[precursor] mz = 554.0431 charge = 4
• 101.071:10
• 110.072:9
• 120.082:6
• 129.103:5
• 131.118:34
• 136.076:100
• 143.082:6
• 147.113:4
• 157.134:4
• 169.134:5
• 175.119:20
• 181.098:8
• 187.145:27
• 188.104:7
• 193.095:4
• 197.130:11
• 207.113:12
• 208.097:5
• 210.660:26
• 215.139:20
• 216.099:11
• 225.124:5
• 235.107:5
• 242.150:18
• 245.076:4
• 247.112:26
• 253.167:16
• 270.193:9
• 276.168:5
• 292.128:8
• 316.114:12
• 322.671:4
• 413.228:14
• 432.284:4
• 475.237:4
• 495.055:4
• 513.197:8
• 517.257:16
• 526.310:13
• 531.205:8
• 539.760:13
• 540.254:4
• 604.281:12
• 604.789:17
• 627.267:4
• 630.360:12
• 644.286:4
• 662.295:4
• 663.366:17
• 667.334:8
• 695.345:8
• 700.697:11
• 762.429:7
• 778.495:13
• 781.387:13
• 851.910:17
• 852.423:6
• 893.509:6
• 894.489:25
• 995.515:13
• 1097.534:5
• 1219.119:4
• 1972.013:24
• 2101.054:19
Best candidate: IQLRPVAIDEERFENRPM (prob. 99%)
Modifications: none; Elemental formula: C96H157N29O29S; From protein: Dihydrolipoyllysine-residue succinyltransferase component of 2-oxoglutarate dehydrogenase complex (odhB, P16263); Residues: 362-379; Organism: Bacillus subtilis; Termini: one end was not made by the enzyme; Order not shown by the fragments: L3-R4, P5-A7, I8-D9, R12-E14, N15-R16, P17-M18
Assigned peaks:
• 101.071:10 (imm(Q))
• 110.072:9 (?)
• 120.082:6 (imm(F))
• 129.103:5 (?)
• 131.118:34 (?)
• 136.076:100 (?)
• 143.082:6 (?)
• 147.113:4 (?)
• 157.134:4 (?)
• 169.134:5 (?)
• 175.119:20 (?)
• 181.098:8 (?)
• 187.145:27 (?)
• 188.104:7 (?)
• 193.095:4 (?)
• 197.130:11 (?)
• 207.113:12 (?)
• 208.097:5 (?)
• 210.660:26 (?)
• 215.139:20 (?)
• 216.099:11 (?)
• 225.124:5 (b2-17)
• 235.107:5 (?)
• 242.150:18 (b2)
• 245.076:4 (?)
• 247.112:26 (y2)
• 253.167:16 (?)
• 270.193:9 (?)
• 276.168:5 (?)
• 292.128:8 (?)
• 316.114:12 (?)
• 322.671:4 (?)
• 413.228:14 (?)
• 432.284:4 (?)
• 475.237:4 (y7^2)
• 495.055:4 (?)
• 513.197:8 (?)
• 517.257:16 (y4)
• 526.310:13 (?)
• 531.205:8 (?)
• 539.760:13 (y8^2)
• 540.254:4 (?)
• 604.281:12 (y9^2)
• 604.789:17 (?)
• 627.267:4 (?)
• 630.360:12 (?)
• 644.286:4 (?)
• 662.295:4 (?)
• 663.366:17 (?)
• 667.334:8 (?)
• 695.345:8 (?)
• 700.697:11 (y17^3)
• 762.429:7 (?)
• 778.495:13 (b7)
• 781.387:13 (?)
• 851.910:17 (y14^2)
• 852.423:6 (?)
• 893.509:6 (?)
• 894.489:25 (?)
• 995.515:13 (?)
• 1097.534:5 (?)
• 1219.119:4 (?)
• 1972.013:24 (y16)
• 2101.054:19 (?)

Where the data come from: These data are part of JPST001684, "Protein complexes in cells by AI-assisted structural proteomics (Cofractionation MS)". Derived from Bacillus subtilis subsp. subtilis str. 168. Sample details: strain: 168. The proteins were cleaved with trypsin. Instrument | Q Exactive.